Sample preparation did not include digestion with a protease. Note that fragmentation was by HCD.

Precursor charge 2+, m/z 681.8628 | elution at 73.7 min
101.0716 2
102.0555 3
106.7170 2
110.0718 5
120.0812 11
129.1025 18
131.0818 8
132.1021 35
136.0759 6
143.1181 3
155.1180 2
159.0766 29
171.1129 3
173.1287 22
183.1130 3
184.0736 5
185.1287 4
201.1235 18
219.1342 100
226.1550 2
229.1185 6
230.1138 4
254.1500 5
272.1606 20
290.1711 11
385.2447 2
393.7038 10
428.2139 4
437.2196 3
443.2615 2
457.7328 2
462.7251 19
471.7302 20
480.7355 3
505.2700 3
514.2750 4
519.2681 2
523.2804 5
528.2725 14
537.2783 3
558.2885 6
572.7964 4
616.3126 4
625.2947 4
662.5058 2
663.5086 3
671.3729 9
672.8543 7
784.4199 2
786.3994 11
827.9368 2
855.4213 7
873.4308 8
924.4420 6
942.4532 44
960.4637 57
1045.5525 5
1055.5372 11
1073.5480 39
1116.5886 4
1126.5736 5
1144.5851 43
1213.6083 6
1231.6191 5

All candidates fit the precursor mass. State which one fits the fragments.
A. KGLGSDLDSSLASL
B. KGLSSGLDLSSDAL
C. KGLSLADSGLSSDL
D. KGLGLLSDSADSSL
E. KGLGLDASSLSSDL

Candidate A. b and y ions with a match: 18 for A, 5 for B, 4 for C, 6 for D and 4 for E.

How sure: almost certain, 99%
Peak assignments:
- 131.0818: int AS-28
- 132.1021: y1
- 143.1181: int GL-28
- 159.0766: int AS
- 171.1129: int GL
- 185.1287: int LA
- 201.1235: y2-18
- 219.1342: y2
- 229.1185: int DL
- 272.1606: y3-18
- 290.1711: y3
- 385.2447: y4-18
- 393.7038: b8^2
- 428.2139: b9-18^2
- 437.2196: b9^2
- 443.2615: b5
- 471.7302: b10-18^2
- 480.7355: b10^2
- 528.2725: b11-18^2
- 537.2783: b11^2
- 558.2885: b6
- 572.7964: b12^2
- 616.3126: b13^2
- 671.3729: b7
- 672.8543: parent-18^2
- 786.3994: b8
- 855.4213: b9-18
- 873.4308: b9
- 942.4532: b10-18
- 960.4637: b10
- 1045.5525: a11
- 1055.5372: b11-18
- 1073.5480: b11
- 1116.5886: a12
- 1126.5736: b12-18
- 1144.5851: b12
- 1213.6083: b13-18
- 1231.6191: b13